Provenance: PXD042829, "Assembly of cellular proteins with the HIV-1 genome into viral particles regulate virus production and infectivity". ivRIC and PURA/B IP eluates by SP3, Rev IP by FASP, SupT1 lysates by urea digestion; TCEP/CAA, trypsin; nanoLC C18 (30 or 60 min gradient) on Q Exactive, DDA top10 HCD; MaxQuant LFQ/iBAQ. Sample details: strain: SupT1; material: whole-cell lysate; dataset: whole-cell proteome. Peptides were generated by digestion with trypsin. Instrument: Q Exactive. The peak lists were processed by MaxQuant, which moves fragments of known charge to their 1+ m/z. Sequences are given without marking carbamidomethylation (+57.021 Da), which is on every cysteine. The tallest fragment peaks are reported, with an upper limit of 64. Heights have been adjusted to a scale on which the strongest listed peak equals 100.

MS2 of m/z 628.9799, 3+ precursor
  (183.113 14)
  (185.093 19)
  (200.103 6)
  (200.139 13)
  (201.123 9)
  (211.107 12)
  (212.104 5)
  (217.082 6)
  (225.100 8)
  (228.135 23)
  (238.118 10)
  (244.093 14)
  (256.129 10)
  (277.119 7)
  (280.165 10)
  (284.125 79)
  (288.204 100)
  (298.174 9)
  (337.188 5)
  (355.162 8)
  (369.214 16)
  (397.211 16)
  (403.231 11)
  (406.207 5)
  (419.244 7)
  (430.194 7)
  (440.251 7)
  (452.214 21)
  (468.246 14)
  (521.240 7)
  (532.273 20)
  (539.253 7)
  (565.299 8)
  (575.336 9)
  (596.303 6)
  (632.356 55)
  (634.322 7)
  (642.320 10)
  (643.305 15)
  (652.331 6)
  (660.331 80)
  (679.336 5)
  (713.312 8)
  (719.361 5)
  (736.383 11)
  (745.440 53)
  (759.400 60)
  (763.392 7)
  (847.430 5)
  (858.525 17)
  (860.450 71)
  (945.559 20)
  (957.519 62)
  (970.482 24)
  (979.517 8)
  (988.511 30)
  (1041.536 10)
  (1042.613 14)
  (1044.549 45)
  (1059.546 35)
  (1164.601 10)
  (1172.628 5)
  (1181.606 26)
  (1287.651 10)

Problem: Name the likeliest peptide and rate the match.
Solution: SSSPAPADIAQTVQEDLR
P(correct): 0.99

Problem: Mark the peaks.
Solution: y2 288.204 | y3 403.231 | y4 532.273 | y5 660.331 | y6 759.400 | y7 860.450 | y8 988.511 | y9 1059.546 | y10 1172.628 | y11 1287.651 | b5 430.194 | b8 713.312 | y5-H2O 642.320 | y5-NH3 643.305 | y9-H2O 1041.536 | y16-NH3++ 847.430 | b3-H2O 244.093 | internal TV-H2O 183.113 | internal SP 185.093 | internal AQ 200.103 | internal VQ-CO 200.139 | internal TV 201.123 | internal VQ 228.135 | internal SPA-H2O 238.118 | internal SPA 256.129 | internal PAD 284.125 | internal PAPA 337.188 | internal APAD 355.162 | internal PADI 397.211 | internal PAPAD 452.214 | internal PADIA 468.246 | internal PAPADI 565.299 | internal PADIAQ 596.303

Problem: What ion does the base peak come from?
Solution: What appears at m/z 288.204 is y2, namely the last 2 residues (LR), charge 1+.

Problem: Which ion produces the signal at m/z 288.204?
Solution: What appears at m/z 288.204 is y2, namely the last 2 residues (LR), charge 1+.

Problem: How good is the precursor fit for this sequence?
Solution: The calculated m/z equals 628.9814; accordingly, the error equals -2.4 ppm.